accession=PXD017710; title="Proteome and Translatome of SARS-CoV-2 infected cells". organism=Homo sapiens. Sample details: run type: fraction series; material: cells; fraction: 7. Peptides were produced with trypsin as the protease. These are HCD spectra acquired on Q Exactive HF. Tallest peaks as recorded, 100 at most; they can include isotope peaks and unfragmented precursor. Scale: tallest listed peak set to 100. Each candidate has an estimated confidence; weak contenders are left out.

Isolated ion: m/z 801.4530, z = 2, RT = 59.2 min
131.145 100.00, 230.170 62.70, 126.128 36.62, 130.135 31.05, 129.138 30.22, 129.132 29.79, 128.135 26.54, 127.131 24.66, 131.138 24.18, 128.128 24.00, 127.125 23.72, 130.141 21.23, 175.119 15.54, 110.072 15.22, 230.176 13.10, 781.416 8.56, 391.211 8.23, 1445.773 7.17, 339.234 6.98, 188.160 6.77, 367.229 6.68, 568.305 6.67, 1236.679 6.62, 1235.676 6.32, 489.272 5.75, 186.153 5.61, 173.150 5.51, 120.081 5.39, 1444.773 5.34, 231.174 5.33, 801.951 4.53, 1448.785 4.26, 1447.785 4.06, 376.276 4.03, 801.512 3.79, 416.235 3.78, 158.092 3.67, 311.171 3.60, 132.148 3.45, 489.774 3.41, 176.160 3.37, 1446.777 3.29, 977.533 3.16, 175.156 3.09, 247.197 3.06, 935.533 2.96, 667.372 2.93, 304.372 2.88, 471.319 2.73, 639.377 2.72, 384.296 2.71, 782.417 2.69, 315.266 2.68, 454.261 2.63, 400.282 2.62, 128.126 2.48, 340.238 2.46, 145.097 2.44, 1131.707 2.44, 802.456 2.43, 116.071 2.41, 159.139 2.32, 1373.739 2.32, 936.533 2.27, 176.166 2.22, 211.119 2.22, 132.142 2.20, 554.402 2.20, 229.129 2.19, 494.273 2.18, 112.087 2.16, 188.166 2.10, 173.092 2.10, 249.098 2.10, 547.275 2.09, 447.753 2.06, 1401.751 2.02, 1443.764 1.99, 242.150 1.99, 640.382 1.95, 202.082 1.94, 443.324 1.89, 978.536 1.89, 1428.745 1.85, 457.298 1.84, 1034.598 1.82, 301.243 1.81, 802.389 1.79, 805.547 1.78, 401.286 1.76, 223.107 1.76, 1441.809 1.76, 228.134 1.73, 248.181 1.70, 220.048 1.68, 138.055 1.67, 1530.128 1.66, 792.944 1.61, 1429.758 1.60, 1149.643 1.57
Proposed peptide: (+229.16)-HSNVNLTIFTAR (confidence 99%)
Elemental formula: C68[13C]4H117N20[15N]O20
Error: +1.6 ppm
Explained intensity: 77%
Cleavages seen: 8 of 11
Precursor neutral mass: 1600.891 Da
Interpreted peaks:
mz,ion
175.119,y1
494.273,y4
935.533,y8
1034.598,y9
1235.676,y11
367.229,b1
454.261,b2
568.305,b3
667.372,b4
781.416,b5
447.753,b6++
158.092,y1-NH3
229.129,y2-NH3
977.533,b7-H2O
489.272,b7-H2O++
339.234,a1
639.377,a4
792.944,p-NH3++
110.072,H immonium
112.087,R-NH3 immonium
120.081,F immonium
230.170,intact tag
126.128,reporter ion
127.125,reporter ion
127.131,reporter ion
128.126,reporter ion
128.128,reporter ion
128.135,reporter ion
129.132,reporter ion
129.138,reporter ion
130.135,reporter ion
130.141,reporter ion
131.138,reporter ion
131.145,reporter ion
132.142,reporter ion isotope
132.148,reporter ion isotope
231.174,intact tag isotope
340.238,a1 isotope
489.774,b7-H2O++ isotope
640.382,a4 isotope
782.417,b5 isotope
936.533,y8 isotope
978.536,b7-H2O isotope
1236.679,y11 isotope